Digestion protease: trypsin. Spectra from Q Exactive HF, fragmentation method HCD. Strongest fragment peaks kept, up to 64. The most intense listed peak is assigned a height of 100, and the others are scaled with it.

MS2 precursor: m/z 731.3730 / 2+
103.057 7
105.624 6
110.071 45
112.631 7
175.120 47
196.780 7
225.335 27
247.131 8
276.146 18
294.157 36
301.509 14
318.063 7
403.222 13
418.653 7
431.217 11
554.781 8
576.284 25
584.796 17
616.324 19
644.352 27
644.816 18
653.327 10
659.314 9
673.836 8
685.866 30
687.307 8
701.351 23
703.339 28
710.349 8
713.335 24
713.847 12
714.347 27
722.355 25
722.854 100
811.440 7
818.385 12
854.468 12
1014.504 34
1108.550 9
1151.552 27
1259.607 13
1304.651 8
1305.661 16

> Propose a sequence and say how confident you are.
VGHHC[Carbamidomethyl]ARPVC[Carbamidomethyl]LR (prob. 0.99)

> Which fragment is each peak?
110.071 is immonium H, 175.120 is y1, 276.146 is b3-18, 294.157 is b3, 403.222 is a4, 431.217 is b4, 576.284 is y9-17^2, 584.796 is y9^2, 644.352 is y5, 644.816 is y10-17^2, 653.327 is y10^2, 722.355 is prec-18^2, 722.854 is prec-17^2, 818.385 is b7, 854.468 is y7-17, 1014.504 is b9, 1151.552 is y9-17, 1305.661 is y10

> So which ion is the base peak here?
That peak, m/z 722.854, is prec-17^2: the whole peptide after loss of ammonia.

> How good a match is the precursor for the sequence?
A theoretical m/z of 731.3693 puts the error at +5.0 ppm.